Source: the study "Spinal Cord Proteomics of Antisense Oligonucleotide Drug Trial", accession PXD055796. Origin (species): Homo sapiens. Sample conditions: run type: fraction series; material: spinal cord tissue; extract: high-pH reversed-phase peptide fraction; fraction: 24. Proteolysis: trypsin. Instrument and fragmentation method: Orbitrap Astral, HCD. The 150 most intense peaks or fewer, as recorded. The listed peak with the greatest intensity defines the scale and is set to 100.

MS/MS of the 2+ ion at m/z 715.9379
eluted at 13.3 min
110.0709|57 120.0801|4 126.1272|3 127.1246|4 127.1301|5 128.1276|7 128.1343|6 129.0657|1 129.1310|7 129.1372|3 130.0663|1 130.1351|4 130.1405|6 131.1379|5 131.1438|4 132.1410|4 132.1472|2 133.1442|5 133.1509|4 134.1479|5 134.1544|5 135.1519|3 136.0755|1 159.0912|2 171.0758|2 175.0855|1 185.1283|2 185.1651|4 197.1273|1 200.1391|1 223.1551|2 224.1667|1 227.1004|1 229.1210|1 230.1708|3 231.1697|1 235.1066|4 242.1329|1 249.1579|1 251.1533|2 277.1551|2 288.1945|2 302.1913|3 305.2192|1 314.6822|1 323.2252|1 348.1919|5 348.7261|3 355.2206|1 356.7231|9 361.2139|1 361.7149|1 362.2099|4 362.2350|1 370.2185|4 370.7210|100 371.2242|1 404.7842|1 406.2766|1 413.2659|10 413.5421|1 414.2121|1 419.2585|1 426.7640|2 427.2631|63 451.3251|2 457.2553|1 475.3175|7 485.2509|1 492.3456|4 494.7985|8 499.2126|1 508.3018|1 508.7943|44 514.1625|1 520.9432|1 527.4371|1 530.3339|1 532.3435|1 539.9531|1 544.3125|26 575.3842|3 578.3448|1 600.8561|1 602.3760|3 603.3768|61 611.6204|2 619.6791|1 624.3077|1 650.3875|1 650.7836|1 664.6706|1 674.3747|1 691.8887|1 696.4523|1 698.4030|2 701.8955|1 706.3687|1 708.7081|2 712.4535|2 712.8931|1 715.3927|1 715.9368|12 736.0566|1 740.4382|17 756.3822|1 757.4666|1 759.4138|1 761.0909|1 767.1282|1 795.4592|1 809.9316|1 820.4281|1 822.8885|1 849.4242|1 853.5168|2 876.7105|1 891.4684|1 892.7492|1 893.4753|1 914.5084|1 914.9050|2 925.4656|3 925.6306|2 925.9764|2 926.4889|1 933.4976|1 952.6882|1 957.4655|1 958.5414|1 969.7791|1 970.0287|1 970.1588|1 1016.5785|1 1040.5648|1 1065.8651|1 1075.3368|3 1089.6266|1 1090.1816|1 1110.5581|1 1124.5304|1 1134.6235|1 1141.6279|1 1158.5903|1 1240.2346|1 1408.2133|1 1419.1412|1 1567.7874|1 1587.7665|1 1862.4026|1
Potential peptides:
#1 [+304.2071]-GLQHLYALVL | very strong
PTMs: a TMTpro tag on the N-terminus | Molecular formula: C62[13C]7H112N14[15N]2O16 | Mass error: -0.4 ppm | Explained intensity: 60% | Bonds covered: 9 of 9 | Protein: Biglycan (BGN, P21810) | Measured neutral mass: 1429.861 Da
What each peak is: 231.1697 (y2), 362.2350 (b1), 475.3175 (b2), 603.3768 (b3), 740.4382 (b4), 853.5168 (b5), 427.2631 (b5 2+), 1016.5785 (b6), 508.7943 (b6 2+), 544.3125 (b7 2+), 600.8561 (b8 2+), 650.3875 (b9 2+), 575.3842 (a3), 715.9368 (p 2+), 185.1283 (internal-AL), 235.1066 (internal-YA), 249.1579 (internal-LY-CO), 277.1551 (internal-LY), 348.1919 (internal-LYA), 414.2121 (internal-HLY), 485.2509 (internal-HLYA), 110.0709 (H immonium), 136.0755 (Y immonium), 126.1272 (reporter ion), 127.1246 (reporter ion), 127.1301 (reporter ion), 128.1276 (reporter ion), 128.1343 (reporter ion), 129.1310 (reporter ion), 129.1372 (reporter ion), 130.1351 (reporter ion), 130.1405 (reporter ion), 131.1379 (reporter ion), 131.1438 (reporter ion), 132.1410 (reporter ion), 132.1472 (reporter ion), 133.1442 (reporter ion), 133.1509 (reporter ion), 134.1479 (reporter ion), 134.1544 (reporter ion), 135.1519 (reporter ion)